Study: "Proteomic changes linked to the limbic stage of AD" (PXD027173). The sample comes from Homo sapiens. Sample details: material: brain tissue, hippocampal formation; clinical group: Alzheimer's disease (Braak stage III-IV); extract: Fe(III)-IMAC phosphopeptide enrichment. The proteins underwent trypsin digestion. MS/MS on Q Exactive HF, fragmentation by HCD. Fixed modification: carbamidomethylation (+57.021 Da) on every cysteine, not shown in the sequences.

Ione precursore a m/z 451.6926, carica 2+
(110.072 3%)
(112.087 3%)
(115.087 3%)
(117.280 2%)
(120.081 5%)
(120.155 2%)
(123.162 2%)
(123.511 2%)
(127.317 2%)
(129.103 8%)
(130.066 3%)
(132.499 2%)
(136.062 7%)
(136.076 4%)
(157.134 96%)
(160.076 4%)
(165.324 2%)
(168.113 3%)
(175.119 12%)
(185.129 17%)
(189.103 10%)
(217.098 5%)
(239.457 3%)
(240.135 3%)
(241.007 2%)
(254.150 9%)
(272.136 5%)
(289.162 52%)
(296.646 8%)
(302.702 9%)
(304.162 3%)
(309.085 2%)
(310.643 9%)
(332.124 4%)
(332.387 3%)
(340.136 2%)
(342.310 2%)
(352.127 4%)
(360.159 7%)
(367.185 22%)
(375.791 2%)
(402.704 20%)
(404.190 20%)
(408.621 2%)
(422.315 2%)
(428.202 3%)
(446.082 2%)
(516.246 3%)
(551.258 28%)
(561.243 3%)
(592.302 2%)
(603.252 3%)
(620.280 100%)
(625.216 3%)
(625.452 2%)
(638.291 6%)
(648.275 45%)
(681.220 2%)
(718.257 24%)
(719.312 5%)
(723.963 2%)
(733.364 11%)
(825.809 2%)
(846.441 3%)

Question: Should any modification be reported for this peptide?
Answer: Yes, the peptide is modified: phosphorylation on S3.

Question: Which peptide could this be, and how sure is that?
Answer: ALS[+79.9663]FDNR - 99%

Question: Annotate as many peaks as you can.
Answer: 112.087: imm(R-NH3); 120.081: imm(F); 157.134: a2; 175.119: y1; 185.129: b2; 254.150: b3-H3PO4; 272.136: y2-NH3; 289.162: y2; 310.643: y5-H3PO4++; 352.127: b3; 367.185: y6-H3PO4++; 402.704: precursor-H3PO4++; 404.190: y3; 516.246: b5-H3PO4; 551.258: y4; 620.280: y5-H3PO4; 718.257: y5; 733.364: y6-H3PO4

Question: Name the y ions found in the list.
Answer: y1, y2, y3, y4 and y5.

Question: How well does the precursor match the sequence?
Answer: The expected m/z is 451.6920, making the error +1.3 ppm.

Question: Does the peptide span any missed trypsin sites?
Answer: No missed sites.

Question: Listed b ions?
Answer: b2 and b3.